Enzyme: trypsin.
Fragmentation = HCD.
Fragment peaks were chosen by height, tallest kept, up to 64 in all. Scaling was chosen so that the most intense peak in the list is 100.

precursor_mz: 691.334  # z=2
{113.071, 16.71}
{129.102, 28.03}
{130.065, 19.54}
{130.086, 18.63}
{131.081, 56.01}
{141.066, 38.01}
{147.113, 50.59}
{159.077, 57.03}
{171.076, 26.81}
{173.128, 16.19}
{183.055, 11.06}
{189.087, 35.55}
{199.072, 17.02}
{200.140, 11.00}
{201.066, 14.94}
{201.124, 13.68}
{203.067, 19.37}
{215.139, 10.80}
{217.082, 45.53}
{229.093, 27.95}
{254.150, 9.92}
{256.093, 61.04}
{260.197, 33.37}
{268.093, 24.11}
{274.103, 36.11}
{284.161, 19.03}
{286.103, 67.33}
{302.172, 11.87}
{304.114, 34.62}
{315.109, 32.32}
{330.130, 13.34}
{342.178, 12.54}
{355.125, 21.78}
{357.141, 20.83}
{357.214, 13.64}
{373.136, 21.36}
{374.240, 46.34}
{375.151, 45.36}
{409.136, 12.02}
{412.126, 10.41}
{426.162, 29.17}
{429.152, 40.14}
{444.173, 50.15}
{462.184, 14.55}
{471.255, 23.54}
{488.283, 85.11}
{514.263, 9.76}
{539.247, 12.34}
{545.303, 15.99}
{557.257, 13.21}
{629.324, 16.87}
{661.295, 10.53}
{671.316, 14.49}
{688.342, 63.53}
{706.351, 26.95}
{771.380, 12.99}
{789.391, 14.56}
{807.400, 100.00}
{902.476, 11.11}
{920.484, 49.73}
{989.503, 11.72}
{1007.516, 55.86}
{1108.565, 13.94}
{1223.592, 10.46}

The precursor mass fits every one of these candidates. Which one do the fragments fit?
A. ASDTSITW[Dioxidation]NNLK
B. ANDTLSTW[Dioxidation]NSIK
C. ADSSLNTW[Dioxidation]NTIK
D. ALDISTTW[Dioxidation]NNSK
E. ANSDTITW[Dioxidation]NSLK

A. b and y ion matches: 14 for A, 2 for B, 4 for C, 1 for D and 2 for E.

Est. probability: 90%
Peaks accounted for: 129.102 y1-H2O | 130.086 y1-NH3 | 131.081 a2 | 141.066 b2-H2O | 147.113 y1 | 159.077 b2 | 171.076 int. TS-H2O | 173.128 int. SI-CO | 189.087 int. TS | 199.072 int. DT-H2O | 201.124 int. SI | 203.067 int. SD | 215.139 int. IT | 217.082 int. DT | 229.093 int. NN | 256.093 b3-H2O | 260.197 y2 | 274.103 b3 | 284.161 int. TSI-H2O | 286.103 int. SDT-H2O | 302.172 int. TSI | 304.114 int. SDT | 342.178 int. NNL | 357.141 b4-H2O | 357.214 y3-NH3 | 374.240 y3 | 375.151 b4 | 444.173 b5-H2O | 462.184 b5 | 471.255 y4-NH3 | 488.283 y4 | 557.257 b6-H2O | 706.351 y5 | 789.391 y6-H2O | 807.400 y6 | 902.476 y7-H2O | 920.484 y7 | 989.503 y8-H2O | 1007.516 y8 | 1108.565 y9 | 1223.592 y10